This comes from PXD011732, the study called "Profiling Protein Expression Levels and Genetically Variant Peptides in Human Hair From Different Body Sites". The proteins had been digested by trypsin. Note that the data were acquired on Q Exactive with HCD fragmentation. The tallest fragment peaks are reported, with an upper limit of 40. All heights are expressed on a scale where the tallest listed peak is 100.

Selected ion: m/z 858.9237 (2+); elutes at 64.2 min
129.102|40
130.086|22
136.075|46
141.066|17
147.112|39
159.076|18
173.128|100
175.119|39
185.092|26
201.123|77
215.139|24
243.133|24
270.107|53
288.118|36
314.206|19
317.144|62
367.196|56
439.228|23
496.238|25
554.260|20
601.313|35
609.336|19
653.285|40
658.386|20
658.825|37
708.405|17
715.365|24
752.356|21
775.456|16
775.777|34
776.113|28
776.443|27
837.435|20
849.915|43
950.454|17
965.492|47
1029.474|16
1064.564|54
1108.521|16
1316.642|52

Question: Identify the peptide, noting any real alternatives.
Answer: ASELDHVQEVLEGYK
Match confidence: 99%

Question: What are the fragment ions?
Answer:
129.10,y1-H2O
130.09,y1-NH3
136.08,Y immonium
141.07,b2-H2O
147.11,y1
159.08,b2
215.14,EL-CO internal
243.13,EL internal
270.11,b3-H2O
288.12,b3
367.20,y3
496.24,y4
601.31,y10++
653.29,b6
658.83,y11++
715.37,y12++
752.36,b7
837.44,y7
849.92,precursor-H2O++
965.49,y8
1064.56,y9
1108.52,b10
1316.64,y11

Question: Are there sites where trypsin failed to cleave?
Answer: Count: 0.